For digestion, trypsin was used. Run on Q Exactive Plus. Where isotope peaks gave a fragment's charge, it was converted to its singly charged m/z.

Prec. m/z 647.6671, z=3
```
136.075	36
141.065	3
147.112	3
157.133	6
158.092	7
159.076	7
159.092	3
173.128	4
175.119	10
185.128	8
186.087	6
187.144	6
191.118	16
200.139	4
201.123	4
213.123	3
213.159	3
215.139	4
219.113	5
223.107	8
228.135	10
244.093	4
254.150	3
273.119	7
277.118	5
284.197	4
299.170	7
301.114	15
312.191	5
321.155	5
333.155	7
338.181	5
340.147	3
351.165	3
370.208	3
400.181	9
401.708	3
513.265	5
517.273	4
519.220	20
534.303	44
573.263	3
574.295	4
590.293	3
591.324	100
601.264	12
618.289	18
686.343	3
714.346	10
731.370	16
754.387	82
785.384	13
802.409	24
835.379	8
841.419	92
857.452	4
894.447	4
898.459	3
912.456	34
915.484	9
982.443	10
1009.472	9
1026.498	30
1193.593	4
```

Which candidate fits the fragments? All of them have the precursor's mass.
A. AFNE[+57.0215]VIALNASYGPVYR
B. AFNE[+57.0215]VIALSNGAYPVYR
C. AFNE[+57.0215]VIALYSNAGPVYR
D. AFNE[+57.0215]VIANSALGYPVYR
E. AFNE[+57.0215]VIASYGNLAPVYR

The answer is A.

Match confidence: 90%
Matched peaks: 175.12 (y1 +R) | 338.18 (y2 +Y) | 534.30 (y4 +PV) | 591.32 (y5 +G) | 754.39 (y6 +Y) | 841.42 (y7 +S) | 912.46 (y8 +A) | 1026.50 (y9 +N) | 219.11 (b2 +AF) | 333.16 (b3 +N) | 519.22 (b4 +E[+57.0215]) | 618.29 (b5 +V) | 731.37 (b6 +I) | 802.41 (b7 +A) | 915.48 (b8 +L) | 158.09 (y1-NH3) | 321.16 (y2-NH3) | 517.27 (y4-NH3) | 574.30 (y5-NH3) | 894.45 (y8-H2O) | 1009.47 (y9-NH3) | 1193.59 (y11-NH3) | 601.26 (b5-NH3) | 714.35 (b6-NH3) | 785.38 (b7-NH3) | 898.46 (b8-NH3) | 191.12 (a2) | 590.29 (a5) | 141.07 (internal-AS-H2O) | 157.13 (internal-IA-CO) | 159.08 (internal-AS) | 185.13 (internal-IA) | 186.09 (internal-NA) | 200.14 (internal-LN-CO) | 213.16 (internal-VI) | 228.14 (internal-LN) | 254.15 (internal-GPV) | 273.12 (internal-NAS) | 284.20 (internal-VIA) | 299.17 (internal-ALN) | 301.11 (internal-NE[+57.0215]) | 370.21 (internal-ALNA) | 400.18 (internal-NE[+57.0215]V) | 513.27 (internal-NE[+57.0215]VI) | 136.08 (imm(Y))